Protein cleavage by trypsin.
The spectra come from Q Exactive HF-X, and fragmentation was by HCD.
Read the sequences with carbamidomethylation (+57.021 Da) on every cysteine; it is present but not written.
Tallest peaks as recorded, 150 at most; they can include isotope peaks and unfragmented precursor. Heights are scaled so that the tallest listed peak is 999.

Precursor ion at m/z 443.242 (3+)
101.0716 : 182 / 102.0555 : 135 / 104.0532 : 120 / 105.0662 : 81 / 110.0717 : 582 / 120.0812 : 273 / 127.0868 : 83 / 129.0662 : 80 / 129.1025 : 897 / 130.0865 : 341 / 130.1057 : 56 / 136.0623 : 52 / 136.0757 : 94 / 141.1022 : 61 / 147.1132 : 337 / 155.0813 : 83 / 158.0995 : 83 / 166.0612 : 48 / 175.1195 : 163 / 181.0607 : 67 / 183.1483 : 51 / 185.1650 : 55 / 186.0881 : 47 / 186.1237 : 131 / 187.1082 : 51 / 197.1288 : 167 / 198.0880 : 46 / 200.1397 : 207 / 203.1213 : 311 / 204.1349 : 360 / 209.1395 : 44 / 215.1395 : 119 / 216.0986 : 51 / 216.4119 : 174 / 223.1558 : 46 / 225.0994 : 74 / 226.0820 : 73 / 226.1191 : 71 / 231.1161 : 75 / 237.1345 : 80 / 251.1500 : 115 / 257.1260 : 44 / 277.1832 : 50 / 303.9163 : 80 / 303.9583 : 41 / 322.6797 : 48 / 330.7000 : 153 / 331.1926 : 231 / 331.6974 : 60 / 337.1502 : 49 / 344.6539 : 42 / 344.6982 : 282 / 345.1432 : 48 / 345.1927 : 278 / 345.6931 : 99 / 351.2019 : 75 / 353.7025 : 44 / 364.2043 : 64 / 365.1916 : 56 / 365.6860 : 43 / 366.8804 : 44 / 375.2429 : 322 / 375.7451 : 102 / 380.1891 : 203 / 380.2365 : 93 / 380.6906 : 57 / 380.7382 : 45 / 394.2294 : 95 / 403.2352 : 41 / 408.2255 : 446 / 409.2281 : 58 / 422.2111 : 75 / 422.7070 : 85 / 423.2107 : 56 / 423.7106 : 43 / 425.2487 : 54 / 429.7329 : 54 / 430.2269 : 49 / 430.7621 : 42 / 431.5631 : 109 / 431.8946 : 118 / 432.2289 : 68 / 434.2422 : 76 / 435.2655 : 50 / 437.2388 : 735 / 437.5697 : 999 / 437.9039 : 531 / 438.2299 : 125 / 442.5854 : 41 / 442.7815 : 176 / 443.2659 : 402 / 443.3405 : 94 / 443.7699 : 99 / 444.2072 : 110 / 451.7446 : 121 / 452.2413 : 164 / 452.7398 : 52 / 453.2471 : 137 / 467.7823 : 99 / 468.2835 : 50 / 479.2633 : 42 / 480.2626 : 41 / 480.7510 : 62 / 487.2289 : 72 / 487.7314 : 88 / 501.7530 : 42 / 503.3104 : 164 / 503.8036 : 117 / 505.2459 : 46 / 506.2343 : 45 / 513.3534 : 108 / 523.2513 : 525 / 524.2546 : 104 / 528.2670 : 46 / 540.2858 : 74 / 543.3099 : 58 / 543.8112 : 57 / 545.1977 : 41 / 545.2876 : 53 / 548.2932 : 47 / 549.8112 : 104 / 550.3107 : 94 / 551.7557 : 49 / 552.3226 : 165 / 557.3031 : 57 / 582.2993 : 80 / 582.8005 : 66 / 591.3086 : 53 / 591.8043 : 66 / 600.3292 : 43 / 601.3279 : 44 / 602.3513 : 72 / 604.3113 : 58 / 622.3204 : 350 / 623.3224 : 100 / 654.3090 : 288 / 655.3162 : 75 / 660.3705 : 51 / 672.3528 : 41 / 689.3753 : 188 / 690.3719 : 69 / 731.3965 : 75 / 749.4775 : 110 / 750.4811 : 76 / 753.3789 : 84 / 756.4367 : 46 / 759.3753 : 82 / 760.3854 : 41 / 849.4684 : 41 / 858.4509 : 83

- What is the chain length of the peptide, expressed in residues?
  12 residues in total.

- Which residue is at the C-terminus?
  Lysine, symbol K.

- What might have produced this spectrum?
  QNKVVHVN(+0.98)GFGK 99%

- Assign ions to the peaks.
  101.0716 [a1], 110.0717 [H immonium], 120.0812 [F immonium], 129.1025 [y1-18], 130.0865 [y1-17], 130.1057 [y1-18 13C], 147.1132 [y1], 186.1237 [y2-18], 187.1082 [y2-17], 204.1349 [y2], 209.1395 [VH-28 internal], 225.0994 [b2-18], 226.0820 [b2-17], 237.1345 [VH internal], 344.6982 [b6-18^2+], 345.1927 [b6-17^2+], 345.6931 [b6-17^2+ 13C], 351.2019 [y3], 353.7025 [b6^2+], 380.1891 [y7^2+], 380.6906 [y7^2+ 13C], 394.2294 [b7-18^2+], 403.2352 [b7^2+], 408.2255 [y4], 409.2281 [y4 13C], 429.7329 [y8^2+], 437.2388 [precursor-18^3+], 437.5697 [precursor-17^3+], 437.9039 [precursor-17^3+ 13C], 451.7446 [b8-18^2+], 452.2413 [b8-17^2+], 452.7398 [b8-17^2+ 13C], 479.2633 [y9^2+], 480.7510 [b9-17^2+], 523.2513 [y5], 524.2546 [y5 13C], 543.3099 [y10^2+], 543.8112 [y10^2+ 13C], 582.2993 [b11-18^2+], 582.8005 [b11-18^2+ 13C], 591.3086 [b11^2+], 600.3292 [y11^2+], 622.3204 [y6], 623.3224 [y6 13C], 689.3753 [b6-17], 759.3753 [y7], 760.3854 [y7 13C], 858.4509 [y8]

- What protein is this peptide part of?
  Dihydrolipoyl dehydrogenase, mitochondrial (Dld, O08749), residues 144 to 155.